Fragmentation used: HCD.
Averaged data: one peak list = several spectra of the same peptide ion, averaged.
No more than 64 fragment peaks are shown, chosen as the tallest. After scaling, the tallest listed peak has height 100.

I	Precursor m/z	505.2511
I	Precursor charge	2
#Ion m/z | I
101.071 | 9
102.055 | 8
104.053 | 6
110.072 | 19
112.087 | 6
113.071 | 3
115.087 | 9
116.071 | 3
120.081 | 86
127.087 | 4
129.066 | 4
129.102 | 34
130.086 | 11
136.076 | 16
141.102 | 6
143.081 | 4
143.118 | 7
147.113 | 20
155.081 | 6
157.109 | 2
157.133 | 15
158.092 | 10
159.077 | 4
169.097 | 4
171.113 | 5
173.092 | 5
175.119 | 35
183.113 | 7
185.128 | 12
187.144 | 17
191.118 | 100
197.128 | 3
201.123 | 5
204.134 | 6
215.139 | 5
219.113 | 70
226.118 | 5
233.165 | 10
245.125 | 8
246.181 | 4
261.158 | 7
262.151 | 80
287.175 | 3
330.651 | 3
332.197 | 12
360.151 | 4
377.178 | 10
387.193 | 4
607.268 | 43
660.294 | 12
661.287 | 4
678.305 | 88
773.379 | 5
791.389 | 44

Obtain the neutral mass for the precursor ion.
1008.488 Da, calculated as (m/z − 1.00728) × 2.

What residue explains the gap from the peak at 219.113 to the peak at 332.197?
A gap of 113.084 fits leucine or isoleucine (L/I), residue mass 113.084.

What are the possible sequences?
AFIATEDSR (confidence 0.99)

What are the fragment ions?
y(1) 175.119
y(2) 262.151
y(3) 377.178
y(5) 607.268
y(6) 678.305
y(7) 791.389
b(2) 219.113
b(3) 332.197
y(1)-H2O 157.109
y(1)-NH3 158.092
y(2)-NH3 245.125
y(3)-NH3 360.151
y(6)-H2O 660.294
y(6)-H2O 2+ 330.651
y(7)-H2O 773.379
y(7)-H2O 2+ 387.193
a(2) 191.118
int. AT-H2O 155.081
int. IA-CO 157.133
int. AT 173.092
int. IA 185.128
int. FI-CO 233.165
int. FI 261.158
imm E 102.055
imm R-NH3 112.087
imm F 120.081
y(6)-H2O 13C 661.287

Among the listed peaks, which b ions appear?
b2 and b3.

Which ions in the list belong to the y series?
y1, y2, y3, y5, y6 and y7.

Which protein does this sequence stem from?
Penicillin-binding protein 1A (mrcA, P02918), residues 81 to 89.